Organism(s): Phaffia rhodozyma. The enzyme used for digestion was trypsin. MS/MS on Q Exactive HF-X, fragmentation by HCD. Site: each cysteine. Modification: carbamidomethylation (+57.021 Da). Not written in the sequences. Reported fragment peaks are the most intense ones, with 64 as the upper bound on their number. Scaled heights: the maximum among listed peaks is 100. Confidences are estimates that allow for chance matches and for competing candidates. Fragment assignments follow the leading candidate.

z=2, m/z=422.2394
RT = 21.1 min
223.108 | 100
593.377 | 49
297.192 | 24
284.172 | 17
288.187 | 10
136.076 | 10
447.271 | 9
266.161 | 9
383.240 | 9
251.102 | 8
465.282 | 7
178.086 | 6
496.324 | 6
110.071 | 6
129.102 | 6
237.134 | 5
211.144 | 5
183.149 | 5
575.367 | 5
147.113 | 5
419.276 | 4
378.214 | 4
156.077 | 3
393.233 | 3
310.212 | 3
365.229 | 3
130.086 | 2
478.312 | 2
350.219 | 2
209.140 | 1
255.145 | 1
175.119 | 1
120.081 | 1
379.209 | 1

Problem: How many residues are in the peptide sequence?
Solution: It contains 7 residues.

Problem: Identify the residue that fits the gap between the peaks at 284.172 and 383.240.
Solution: They sit 99.068 apart, and that matches valine (V) (residue mass 99.068).

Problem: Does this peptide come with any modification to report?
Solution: None.

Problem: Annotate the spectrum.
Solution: y1 +K at 147.113, y2 +H at 284.172, y3 +V at 383.240, y4 +L at 496.324, y5 +P at 593.377, y5²⁺ at 297.192, b2 +SY at 251.102, y1-H2O at 129.102, y1-NH3 at 130.086, y2-H2O at 266.161, y3-H2O at 365.229, y4-H2O at 478.312, a2 at 223.108, internal PL-CO at 183.149, internal VH-CO at 209.140, internal PL at 211.144, internal VH at 237.134, internal PLV at 310.212, internal LVH at 350.219, internal PLVH at 447.271, imm. H at 110.071, imm. Y at 136.076

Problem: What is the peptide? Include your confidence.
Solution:
1) SYPLVHK - very strong

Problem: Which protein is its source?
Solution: Carboxypeptidase s (A0A0F7SIS4), residues 149 to 155.

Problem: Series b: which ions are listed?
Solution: b2.

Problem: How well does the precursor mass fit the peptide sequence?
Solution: The calculated m/z comes out at 422.2398, for an error of -0.9 ppm.

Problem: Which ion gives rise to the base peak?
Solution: m/z 223.108 is a2: the first 2 residues (SY), charge 1+, minus CO.